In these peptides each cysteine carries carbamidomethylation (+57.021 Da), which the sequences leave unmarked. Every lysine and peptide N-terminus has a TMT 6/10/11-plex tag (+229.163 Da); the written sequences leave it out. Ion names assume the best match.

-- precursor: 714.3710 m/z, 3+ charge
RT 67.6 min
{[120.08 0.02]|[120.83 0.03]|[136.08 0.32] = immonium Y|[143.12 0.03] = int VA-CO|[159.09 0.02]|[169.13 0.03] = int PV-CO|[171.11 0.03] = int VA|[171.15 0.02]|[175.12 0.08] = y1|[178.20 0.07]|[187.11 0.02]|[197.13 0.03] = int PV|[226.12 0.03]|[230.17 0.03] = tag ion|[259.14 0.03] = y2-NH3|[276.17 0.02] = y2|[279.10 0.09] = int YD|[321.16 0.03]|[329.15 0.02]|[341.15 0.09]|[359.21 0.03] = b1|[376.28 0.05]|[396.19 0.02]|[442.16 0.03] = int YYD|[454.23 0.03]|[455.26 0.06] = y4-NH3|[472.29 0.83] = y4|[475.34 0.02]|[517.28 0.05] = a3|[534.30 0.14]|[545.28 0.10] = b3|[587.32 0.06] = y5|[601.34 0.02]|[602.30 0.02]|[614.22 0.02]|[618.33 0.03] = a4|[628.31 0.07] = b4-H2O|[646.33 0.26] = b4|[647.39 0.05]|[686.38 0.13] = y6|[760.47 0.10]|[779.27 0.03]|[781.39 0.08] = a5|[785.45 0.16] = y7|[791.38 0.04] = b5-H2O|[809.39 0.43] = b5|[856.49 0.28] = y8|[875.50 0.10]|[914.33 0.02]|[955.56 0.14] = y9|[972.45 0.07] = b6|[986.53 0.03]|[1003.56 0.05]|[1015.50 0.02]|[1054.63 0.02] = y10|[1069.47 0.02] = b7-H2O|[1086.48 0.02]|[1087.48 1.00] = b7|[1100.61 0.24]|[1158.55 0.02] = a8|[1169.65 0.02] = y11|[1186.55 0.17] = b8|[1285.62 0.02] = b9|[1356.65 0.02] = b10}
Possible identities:
1. EGETYYDVVAVVDPVTR | 99%
Molecular formula: C93[13C]4H150N21[15N]O32; Calculated mass: 2140.0891 Da; Precursor mass error: +1.0 ppm; Cleavages seen: 14 of 16; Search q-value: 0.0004; Protein match: UDP-glucose:glycoprotein glucosyltransferase 1 (Uggt1, Q6P5E4); Location: 982-998; Organism: Mus musculus; Measured neutral mass: 2140.091 Da; Order taken from the database: G2-E3, P14-V15

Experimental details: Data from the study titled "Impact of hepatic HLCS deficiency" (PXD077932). Species of origin: Mus musculus. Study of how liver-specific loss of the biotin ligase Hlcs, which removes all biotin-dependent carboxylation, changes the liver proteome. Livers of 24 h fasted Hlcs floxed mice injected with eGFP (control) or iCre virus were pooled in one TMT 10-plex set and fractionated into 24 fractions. Digest: trypsin. Recorded with HCD fragmentation (instrument: Orbitrap Fusion Lumos).